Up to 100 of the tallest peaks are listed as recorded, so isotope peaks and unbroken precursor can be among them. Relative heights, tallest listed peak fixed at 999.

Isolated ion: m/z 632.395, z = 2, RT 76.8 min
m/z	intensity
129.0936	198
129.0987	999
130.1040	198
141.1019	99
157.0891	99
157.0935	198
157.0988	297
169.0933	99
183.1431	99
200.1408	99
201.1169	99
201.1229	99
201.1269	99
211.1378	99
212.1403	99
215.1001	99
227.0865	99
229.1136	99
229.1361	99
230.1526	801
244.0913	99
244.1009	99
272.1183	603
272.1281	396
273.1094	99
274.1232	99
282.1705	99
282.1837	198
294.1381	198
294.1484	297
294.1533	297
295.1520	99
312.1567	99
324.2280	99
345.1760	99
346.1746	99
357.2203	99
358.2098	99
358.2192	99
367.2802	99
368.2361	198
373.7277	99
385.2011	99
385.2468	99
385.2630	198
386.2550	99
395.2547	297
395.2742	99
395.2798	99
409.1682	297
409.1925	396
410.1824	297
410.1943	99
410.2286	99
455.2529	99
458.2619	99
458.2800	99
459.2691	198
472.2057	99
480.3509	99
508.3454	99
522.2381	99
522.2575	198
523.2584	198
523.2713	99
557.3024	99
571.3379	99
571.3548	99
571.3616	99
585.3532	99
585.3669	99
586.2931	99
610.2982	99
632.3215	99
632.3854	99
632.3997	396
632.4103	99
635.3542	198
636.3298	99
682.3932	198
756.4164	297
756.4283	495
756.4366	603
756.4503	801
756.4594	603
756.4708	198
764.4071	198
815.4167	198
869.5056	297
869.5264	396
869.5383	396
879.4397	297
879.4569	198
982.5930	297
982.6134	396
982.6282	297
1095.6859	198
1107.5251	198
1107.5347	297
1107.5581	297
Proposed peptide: APILIGNSLPLR [strong]
Formula: C58H102N16O15; Calculated mass: 1262.7711 Da; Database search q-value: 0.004; Species: Chlamydomonas reinhardtii; Neutral mass: 1262.775 Da; Peptide ends: one end was not made by the enzyme; Order not fixed by the main ion series: A1-P2, G6-N7, S8-L9, P10-R12
Marked peaks: a2 141.10 | b3 282.18 | y3-NH3 368.24 | y3 385.26 | a5 480.35 | b5 508.35 | y5 585.37 | y6-NH3 682.39 | y7 756.44 | y8 869.53 | y9 982.61 | y10 1095.69

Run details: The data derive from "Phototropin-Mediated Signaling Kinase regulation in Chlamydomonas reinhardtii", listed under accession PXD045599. This one is from Chlamydomonas reinhardtii. Cell lysis, methanol-chloroform precipitation, trypsin digestion, C18 cleanup, Fe-IMAC phosphopeptide enrichment, nanoUPLC C18 separation, TripleTOF 5600, label-free. enzyme=trypsin. Instrument = TripleTOF 5600.